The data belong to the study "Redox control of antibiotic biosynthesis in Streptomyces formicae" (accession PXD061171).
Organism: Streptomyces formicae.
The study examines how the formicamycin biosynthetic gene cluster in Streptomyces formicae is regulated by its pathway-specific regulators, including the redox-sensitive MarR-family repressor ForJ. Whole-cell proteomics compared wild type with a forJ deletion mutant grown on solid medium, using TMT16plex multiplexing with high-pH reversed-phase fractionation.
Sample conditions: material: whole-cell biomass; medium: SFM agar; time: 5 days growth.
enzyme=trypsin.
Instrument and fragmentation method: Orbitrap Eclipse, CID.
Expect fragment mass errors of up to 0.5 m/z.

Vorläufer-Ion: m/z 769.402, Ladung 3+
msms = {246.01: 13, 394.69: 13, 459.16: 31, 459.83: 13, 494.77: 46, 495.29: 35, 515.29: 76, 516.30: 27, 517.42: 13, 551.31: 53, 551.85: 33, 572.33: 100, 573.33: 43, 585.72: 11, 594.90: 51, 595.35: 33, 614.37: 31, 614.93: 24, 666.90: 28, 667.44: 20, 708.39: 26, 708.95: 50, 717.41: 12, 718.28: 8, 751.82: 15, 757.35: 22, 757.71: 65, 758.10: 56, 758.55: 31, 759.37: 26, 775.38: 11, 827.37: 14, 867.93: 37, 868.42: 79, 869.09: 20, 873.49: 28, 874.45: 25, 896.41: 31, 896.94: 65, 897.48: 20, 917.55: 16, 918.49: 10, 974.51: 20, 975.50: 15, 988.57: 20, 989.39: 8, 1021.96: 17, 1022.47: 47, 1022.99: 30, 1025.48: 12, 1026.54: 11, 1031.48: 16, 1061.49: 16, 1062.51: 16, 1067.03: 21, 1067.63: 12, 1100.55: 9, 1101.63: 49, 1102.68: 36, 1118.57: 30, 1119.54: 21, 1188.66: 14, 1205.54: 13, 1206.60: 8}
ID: [+304.2071]-LVAEAEALSGSTDWGPTAAR
Certainty: high, 99%
Modified residues: a TMTpro tag on the N-terminus
Elemental formula: C94[13C]7H161N25[15N]2O34
Explained intensity: 46%
Backbone bonds with an ion: 11 of 19
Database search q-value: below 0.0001
Protein match: ATPase involved in DNA repair (KY5_1296, A0A291Q4B5)
Residues: 206-225
Neutral mass: 2305.184 Da
Interpreted peaks: y5 515.29; y6 572.33; y8 873.49; y9 974.51; y10 1061.49; y11 1118.57; y12 1205.54; b6 917.55; b7 988.57; b8 1101.63; b9 1188.66; b11++ 666.90; b13++ 775.38; b14++ 868.42; b15++ 896.94; b19++ 1067.03; y11-H2O 1100.55; b10-H2O++ 614.37; b12-H2O++ 708.39; b4 or b12++ 717.41; y5 isotope 516.30; y6 isotope 573.33; b6 isotope 918.49; y9 isotope 975.50; b7 isotope 989.39; b8 isotope 1102.68; y11 isotope 1119.54; y12 isotope 1206.60